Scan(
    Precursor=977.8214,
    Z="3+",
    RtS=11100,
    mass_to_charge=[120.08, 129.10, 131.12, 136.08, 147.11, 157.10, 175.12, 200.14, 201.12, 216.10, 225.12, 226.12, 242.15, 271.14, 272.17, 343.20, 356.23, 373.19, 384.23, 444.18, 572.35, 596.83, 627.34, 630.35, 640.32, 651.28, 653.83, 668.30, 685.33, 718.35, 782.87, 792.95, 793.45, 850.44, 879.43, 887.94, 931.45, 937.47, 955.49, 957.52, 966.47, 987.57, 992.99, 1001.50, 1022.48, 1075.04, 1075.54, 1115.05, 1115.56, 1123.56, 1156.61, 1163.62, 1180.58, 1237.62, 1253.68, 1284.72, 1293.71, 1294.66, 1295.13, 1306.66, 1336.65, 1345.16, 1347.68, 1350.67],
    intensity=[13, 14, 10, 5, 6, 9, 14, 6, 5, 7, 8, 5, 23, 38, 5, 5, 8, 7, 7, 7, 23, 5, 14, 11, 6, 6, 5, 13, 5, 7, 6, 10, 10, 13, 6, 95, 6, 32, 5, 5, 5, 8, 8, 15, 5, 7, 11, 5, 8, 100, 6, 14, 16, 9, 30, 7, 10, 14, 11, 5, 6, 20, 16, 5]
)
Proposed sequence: IQTNNNPFQVPIEEQRGDYDLNAVR selected as M+1
Confidence: probable
Chemical formula: C126H196N38O43
Backbone bonds with an ion: 15 of 24
Protein: Transcription factor p65 (RELA, Q04206)
Residues: 134-158
Species: Homo sapiens
Precursor neutral mass: 2930.442 Da (M+1 peak)
Stretches of unproven order: I1-Q2, P11-I12, Q15-R16, G17-D18, Y19-D20, L21-V24
Fragment ions:
175.12  y1
572.35  y5
850.44  y7
1022.48  y9
1306.66  y11
653.83  y11++
718.35  y12++
782.87  y13++
887.94  y15++
937.47  y16++
1001.50  y17++
1075.04  y18++
1123.56  y19++
1180.58  y20++
1345.16  y23++
242.15  b2
343.20  b3
685.33  b6
879.43  y15-NH3++
992.99  y17-NH3++
1115.05  y19-NH3++
1336.65  y23-NH3++
225.12  b2-NH3
668.30  b6-NH3
216.10  internal-TN
373.19  internal-PFQ
444.18  internal-TNNN
120.08  imm(F)
136.08  imm(Y)
1075.54  y18++ isotope
1115.56  y19-NH3++ isotope

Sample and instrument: Biological source: Homo sapiens. Conditions of this sample: material: cell line; strain: SNU119. Protease: trypsin. Tandem mass spectra were obtained by HCD.